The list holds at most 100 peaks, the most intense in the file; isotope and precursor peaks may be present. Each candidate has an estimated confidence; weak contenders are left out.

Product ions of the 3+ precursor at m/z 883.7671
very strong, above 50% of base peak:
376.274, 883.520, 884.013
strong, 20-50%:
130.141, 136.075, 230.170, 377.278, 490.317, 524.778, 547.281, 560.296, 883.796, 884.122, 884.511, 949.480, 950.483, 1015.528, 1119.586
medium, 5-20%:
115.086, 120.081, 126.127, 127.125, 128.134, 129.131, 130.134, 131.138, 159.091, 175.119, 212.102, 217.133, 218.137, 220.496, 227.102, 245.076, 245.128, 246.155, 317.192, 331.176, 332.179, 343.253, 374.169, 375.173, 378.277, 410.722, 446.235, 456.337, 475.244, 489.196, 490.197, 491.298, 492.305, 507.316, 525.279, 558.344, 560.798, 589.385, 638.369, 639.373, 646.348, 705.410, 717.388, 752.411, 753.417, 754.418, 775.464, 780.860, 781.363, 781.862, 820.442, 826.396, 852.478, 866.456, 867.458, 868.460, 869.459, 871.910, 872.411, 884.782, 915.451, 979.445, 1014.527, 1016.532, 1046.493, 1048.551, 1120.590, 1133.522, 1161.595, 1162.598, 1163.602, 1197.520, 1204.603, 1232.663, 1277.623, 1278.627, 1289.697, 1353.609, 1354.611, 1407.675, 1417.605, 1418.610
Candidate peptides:
1. [TMT6plex]-ITNFDEVALGYSMDM[Oxidation]AVTEAAR, probability 0.99
PTMs: a TMT 6/10/11-plex tag on the N-terminus and oxidation on M15
Calculated monoisotopic mass: 2648.2665 Da
Error: +4.9 ppm
Bonds covered: 18 of 21
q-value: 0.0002
Protein: NADPH-dependent glutamate synthase (gltA, A0ABX6NG49)
Organism: Oceanidesulfovibrio marinus
Observed mass: 2648.279 Da
Labelled peaks:
  120.08 immonium F
  126.13 tag reporter
  127.13 tag reporter
  128.13 tag reporter
  129.13 tag reporter
  130.13 tag reporter
  130.14 tag reporter
  131.14 tag reporter
  136.08 immonium Y
  175.12 y1
  230.17 tag ion
  246.16 y2
  317.19 y3
  343.25 b1
  446.24 y4
  547.28 y5
  558.34 b3
  646.35 y6
  705.41 b4
  717.39 y7
  820.44 b5
  915.45 y9-CH4SO
  949.48 b6
  950.48 b6 isotope
  979.45 y9
  1046.49 y10-CH4SO
  1048.55 b7
  1119.59 b8
  1120.59 b8 isotope
  1133.52 y11-CH4SO
  1197.52 y11
  1232.66 b9
  1289.70 b10
  1353.61 y13-CH4SO
  1354.61 y13-CH4SO isotope
  1417.61 y13
  1418.61 y13 isotope

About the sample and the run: Source organism: Oceanidesulfovibrio marinus. The sample: run type: fraction series; strain: CS1; material: cells. Proteins were proteolysed with trypsin. Which instrument and fragmentation? Q Exactive Plus and HCD.